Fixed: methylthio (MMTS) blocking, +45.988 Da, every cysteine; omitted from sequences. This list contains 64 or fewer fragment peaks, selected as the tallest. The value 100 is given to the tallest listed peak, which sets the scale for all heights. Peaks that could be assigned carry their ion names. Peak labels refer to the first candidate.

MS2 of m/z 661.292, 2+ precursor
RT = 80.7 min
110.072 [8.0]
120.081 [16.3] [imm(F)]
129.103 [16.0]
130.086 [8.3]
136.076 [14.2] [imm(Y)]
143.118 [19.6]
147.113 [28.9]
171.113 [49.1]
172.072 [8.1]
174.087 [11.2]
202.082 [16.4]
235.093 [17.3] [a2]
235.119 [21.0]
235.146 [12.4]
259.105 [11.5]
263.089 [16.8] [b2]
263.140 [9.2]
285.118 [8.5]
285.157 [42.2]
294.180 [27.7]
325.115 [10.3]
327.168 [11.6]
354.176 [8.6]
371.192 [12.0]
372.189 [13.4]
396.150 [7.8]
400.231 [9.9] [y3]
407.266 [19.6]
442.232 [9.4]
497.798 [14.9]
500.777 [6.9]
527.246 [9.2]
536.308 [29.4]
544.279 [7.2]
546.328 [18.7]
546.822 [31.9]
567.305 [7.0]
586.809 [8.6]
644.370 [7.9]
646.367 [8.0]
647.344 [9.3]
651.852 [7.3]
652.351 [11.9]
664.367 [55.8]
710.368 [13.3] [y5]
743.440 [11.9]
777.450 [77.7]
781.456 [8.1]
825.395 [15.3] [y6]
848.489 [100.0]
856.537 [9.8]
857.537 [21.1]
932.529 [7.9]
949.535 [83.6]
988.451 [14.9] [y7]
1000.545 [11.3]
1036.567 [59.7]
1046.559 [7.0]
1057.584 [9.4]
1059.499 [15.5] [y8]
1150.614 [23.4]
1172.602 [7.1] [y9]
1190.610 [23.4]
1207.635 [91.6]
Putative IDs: {"CLAYDFYPQR": 0.90}
Molecular formula: C60H84N14O16S2
Share of listed intensity explained: 11%
Backbone bonds with an ion: 6 of 9
Species: Rattus norvegicus
Residues the ladder does not order: F6-Y7, P8-R10

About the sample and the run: Derived from Rattus norvegicus. Liver powder solubilised in 1% SDS, reduced with TCEP, alkylated with MMTS, SP4 cleanup, Lys-C/trypsin digestion, C18 desalting; 50 cm C18 nanoLC, 120 min gradient, Orbitrap Exploris 480 DDA with FAIMS (-40/-60 V). The sample was digested using trypsin. Spectra from Orbitrap Exploris 480, fragmentation method HCD.